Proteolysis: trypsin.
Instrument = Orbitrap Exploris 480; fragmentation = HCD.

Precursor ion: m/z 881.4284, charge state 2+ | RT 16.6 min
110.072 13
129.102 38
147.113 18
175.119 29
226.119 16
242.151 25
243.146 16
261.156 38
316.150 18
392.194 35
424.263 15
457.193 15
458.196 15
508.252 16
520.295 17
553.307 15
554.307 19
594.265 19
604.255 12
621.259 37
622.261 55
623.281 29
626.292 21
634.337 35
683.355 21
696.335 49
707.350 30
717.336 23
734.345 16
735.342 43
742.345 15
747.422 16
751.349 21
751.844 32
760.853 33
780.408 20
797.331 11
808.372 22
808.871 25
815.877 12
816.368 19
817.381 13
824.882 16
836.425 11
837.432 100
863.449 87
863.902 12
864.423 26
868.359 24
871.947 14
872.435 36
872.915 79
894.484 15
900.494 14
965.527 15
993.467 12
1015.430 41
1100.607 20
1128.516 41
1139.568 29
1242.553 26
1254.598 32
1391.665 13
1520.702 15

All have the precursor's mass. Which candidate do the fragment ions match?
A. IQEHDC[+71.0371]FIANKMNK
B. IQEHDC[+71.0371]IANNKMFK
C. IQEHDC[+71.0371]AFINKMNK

It's C: IQEHDC[+71.0371]AFINKMNK.

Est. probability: 90%
Identified fragments: 110.072 = imm. H, 129.102 = y1-H2O, 147.113 = y1, 242.151 = b2, 243.146 = y2-H2O, 261.156 = y2, 392.194 = y3, 508.252 = b4, 520.295 = y4, 623.281 = b5, 634.337 = y5, 696.335 = y11²⁺, 742.345 = b12-H2O²⁺, 747.422 = y6, 751.349 = b12²⁺, 751.844 = y12-H2O²⁺, 760.853 = y12²⁺, 797.331 = b6, 808.372 = b13²⁺, 808.871 = b13²⁺ isotope, 815.877 = y13-H2O²⁺, 816.368 = y13-NH3²⁺, 824.882 = y13²⁺, 868.359 = b7, 872.915 = prec-NH3²⁺, 894.484 = y7, 965.527 = y8, 1015.430 = b8, 1128.516 = b9, 1139.568 = y9, 1242.553 = b10, 1254.598 = y10, 1391.665 = y11, 1520.702 = y12